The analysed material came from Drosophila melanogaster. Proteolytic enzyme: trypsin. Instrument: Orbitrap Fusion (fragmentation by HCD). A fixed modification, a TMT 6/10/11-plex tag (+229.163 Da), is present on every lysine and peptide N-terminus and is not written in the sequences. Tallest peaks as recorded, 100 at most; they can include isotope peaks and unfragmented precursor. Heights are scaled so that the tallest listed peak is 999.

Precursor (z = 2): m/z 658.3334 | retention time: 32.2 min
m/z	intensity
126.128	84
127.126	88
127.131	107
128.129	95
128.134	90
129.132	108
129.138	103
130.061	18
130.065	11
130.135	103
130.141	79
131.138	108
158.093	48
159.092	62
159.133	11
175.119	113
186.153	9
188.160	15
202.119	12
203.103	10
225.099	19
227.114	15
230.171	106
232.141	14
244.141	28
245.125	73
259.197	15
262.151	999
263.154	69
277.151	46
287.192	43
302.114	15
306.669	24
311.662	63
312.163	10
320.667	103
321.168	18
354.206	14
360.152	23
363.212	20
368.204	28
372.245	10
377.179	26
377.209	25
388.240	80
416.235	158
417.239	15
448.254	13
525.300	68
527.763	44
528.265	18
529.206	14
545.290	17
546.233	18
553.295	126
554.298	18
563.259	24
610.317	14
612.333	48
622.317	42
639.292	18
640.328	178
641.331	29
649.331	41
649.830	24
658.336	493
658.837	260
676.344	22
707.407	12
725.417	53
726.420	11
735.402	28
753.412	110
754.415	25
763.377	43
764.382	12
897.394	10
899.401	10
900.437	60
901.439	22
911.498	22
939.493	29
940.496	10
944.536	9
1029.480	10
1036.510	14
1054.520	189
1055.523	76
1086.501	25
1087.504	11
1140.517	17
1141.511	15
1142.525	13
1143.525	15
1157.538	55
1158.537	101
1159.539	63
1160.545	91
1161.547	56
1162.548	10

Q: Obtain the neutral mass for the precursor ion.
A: Neutral mass = 2 × (m/z − 1.00728) = 1314.652 Da.

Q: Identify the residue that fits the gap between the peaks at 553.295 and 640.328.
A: It works out to 87.033, which fits serine (S) (residue mass 87.032).

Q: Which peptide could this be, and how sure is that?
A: GEHSLWDSR
How sure: very high, 99%

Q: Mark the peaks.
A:
- 126.128: reporter ion
- 127.126: reporter ion
- 127.131: reporter ion
- 128.129: reporter ion
- 128.134: reporter ion
- 129.132: reporter ion
- 129.138: reporter ion
- 130.135: reporter ion
- 130.141: reporter ion
- 131.138: reporter ion
- 158.093: y1-NH3
- 159.092: imm(W)
- 175.119: y1
- 225.099: internal-HS
- 230.171: whole tag
- 244.141: y2-H2O
- 245.125: y2-NH3
- 259.197: a1
- 262.151: y2
- 263.154: y2 isotope
- 287.192: b1
- 302.114: internal-WD
- 311.662: b4-H2O^2+
- 312.163: b4-H2O^2+ isotope
- 320.667: b4^2+
- 321.168: b4^2+ isotope
- 360.152: y3-NH3
- 368.204: b5-H2O^2+
- 377.179: y3
- 377.209: b5^2+
- 388.240: a2
- 416.235: b2
- 417.239: b2 isotope
- 525.300: a3
- 527.763: b7^2+
- 528.265: b7^2+ isotope
- 546.233: y4-NH3
- 553.295: b3
- 554.298: b3 isotope
- 563.259: y4
- 612.333: a4
- 622.317: b4-H2O
- 640.328: b4
- 641.331: b4 isotope
- 649.331: precursor-H2O^2+
- 649.830: precursor-H2O^2+ isotope
- 658.336: precursor^2+
- 658.837: precursor^2+ isotope
- 676.344: y5
- 725.417: a5
- 726.420: a5 isotope
- 735.402: b5-H2O
- 753.412: b5
- 754.415: b5 isotope
- 763.377: y6
- 764.382: y6 isotope
- 900.437: y7
- 901.439: y7 isotope
- 911.498: a6
- 939.493: b6
- 940.496: b6 isotope
- 1029.480: y8
- 1036.510: b7-H2O
- 1054.520: b7
- 1055.523: b7 isotope

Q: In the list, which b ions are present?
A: b1, b2, b3, b4, b5, b6 and b7.

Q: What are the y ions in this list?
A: y1, y2, y3, y4, y5, y6, y7 and y8.

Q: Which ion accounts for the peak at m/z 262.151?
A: Peak m/z 262.151 -> y2: the last 2 residues (SR), charge 1+.

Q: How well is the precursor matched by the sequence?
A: The calculated m/z is 658.3333, so the error is +0.2 ppm.